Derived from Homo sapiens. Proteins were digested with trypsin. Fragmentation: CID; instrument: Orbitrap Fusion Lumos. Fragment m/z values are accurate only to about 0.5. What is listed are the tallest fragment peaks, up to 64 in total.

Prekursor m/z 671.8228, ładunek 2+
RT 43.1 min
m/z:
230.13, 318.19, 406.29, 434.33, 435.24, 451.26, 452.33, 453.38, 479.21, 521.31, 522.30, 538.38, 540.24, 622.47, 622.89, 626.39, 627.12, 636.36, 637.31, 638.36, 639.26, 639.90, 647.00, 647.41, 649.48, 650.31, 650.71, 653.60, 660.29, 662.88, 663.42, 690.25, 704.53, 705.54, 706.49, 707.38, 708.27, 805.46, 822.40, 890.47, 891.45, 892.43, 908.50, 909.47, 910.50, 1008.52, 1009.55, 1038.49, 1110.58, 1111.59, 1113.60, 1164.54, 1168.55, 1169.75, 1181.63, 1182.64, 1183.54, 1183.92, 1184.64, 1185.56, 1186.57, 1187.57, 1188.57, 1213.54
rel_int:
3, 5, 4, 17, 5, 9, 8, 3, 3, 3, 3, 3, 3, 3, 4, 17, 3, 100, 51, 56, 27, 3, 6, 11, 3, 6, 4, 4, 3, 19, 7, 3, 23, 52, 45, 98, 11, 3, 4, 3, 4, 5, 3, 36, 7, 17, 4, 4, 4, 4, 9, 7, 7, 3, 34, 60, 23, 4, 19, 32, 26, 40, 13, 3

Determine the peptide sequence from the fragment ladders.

The precursor, m/z 671.8228 with charge state 2+, has neutral mass 1341.631 Da.

From the C-terminus, the y series, with water plus one proton (19.018) as its origin:
y? 707.38: +688.36 = a stretch that the mass alone does not identify
y? 822.40: +115.02 = D
y? 909.47: +87.07 = S
From the final y ion to the full peptide (MH+): 433.17 = E with the terminal +304.21

b series read N-terminus first; origin at a proton (1.007):
b2 521.31: +520.30 = perhaps D + T, or E + S, after taking off the terminal +304.21 (order unknown)
b3 636.36: +115.05 = D
b? 1008.52: +372.16 = a gap consistent with W + W
b? 1168.55: +160.03 = C(+57.02)
Mass difference, last b ion to MH+ minus H2O: 156.08 = R

Result: [+304.2071]-ESD[gap 372.16]C[+57.0215]R, incomplete where a mass is shown.

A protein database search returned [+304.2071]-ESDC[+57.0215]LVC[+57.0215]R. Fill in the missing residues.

C[+57.0215]LV weighs 372.183, for the gap of 372.16.
Whole peptide: calculated 1341.634 Da, measured 1341.631.

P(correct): 0.99
Peak labels: 636.36: b3; 707.38: y5; 637.31: b3+i; 909.47: y7; 662.88: precursor-H2O²⁺; 434.33: b1 or y3; 1008.52: b6; 708.27: y5+i; 1168.55: b7; 910.50: y7+i; 318.19: y2-NH3; 1009.55: b6+i; 406.29: a1; 822.40: y6; 521.31: b2; 690.25: y5-NH3; 805.46: y6-NH3